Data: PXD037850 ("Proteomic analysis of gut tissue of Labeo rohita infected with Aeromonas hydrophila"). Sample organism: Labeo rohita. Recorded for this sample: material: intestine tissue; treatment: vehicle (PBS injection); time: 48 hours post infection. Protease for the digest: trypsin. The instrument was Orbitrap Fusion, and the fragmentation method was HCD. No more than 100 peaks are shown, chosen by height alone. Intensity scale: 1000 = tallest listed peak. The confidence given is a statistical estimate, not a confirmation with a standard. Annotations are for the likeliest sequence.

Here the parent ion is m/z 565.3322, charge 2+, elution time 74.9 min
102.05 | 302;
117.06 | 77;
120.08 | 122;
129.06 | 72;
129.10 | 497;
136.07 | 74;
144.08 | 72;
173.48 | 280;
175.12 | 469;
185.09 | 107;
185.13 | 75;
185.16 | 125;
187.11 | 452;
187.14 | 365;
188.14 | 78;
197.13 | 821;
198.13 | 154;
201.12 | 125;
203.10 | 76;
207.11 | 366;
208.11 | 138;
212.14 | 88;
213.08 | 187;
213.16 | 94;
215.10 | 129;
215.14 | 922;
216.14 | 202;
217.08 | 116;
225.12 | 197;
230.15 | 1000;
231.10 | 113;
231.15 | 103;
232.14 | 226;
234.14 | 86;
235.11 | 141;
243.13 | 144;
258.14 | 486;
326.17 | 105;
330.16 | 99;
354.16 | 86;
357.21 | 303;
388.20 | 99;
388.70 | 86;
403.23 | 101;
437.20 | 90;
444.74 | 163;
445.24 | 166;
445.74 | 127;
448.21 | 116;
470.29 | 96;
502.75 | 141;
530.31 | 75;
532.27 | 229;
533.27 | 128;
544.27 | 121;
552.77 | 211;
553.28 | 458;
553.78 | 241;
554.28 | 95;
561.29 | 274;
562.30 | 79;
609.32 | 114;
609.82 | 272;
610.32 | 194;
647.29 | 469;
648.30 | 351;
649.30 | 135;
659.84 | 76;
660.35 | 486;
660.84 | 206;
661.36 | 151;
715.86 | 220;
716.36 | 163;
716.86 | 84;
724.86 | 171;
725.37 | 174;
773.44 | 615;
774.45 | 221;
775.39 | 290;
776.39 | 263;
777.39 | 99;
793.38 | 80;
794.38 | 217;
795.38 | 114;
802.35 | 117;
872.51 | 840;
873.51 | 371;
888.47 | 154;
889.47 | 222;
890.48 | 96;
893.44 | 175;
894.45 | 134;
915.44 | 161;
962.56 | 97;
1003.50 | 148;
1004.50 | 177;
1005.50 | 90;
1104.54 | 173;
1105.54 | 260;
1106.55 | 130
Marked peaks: 117.06: a1, 175.12: y1, 230.15: a2, 231.15: a2 isotope, 232.14: y2, 258.14: b2, 330.16: int(LTD), 357.21: b3, 448.21: y4, 470.29: b4, 544.27: y5-NH3, 561.29: y5, 562.30: y5 isotope, 773.44: y7, 774.45: y7 isotope, 872.51: y8, 873.51: y8 isotope
Best candidate: (+57.02)-SIVLVLTDGR (prob. 0.70)